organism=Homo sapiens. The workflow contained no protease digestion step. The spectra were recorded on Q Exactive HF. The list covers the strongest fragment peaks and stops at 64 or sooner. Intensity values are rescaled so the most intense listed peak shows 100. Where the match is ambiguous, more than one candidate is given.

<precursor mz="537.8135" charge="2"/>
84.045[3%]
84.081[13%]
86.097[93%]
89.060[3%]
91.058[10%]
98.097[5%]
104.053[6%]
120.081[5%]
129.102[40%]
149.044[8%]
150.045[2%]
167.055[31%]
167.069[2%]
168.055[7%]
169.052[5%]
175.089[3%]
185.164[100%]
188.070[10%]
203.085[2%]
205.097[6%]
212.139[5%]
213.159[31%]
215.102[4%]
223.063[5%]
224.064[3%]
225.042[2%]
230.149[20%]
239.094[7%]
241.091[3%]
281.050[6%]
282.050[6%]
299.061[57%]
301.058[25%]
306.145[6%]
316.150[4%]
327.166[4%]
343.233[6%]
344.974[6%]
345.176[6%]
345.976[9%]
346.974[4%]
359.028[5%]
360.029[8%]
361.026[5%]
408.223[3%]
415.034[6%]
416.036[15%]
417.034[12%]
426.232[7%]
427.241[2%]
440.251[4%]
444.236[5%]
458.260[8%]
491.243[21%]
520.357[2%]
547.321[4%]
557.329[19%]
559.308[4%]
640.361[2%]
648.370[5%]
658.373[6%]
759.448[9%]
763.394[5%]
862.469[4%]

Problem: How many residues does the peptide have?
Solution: Residues: 9.

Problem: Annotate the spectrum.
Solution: 205.097 -> y1 +W; 306.145 -> y2 +T; 547.321 -> y4 +KI; 648.370 -> y5 +T; 763.394 -> y6 +D; 862.469 -> y7 +V; 213.159 -> b2 +VI; 185.164 -> a2; 316.150 -> int VDT; 327.166 -> int DTK-H2O; 343.233 -> int TKI; 345.176 -> int DTK; 458.260 -> int DTKI; 84.081 -> immonium K-NH3; 86.097 -> immonium L/I

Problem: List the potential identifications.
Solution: VIVDTKITW (99%)

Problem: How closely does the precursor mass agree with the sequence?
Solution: Taking 537.8133 as the calculated m/z, the error equals +0.3 ppm.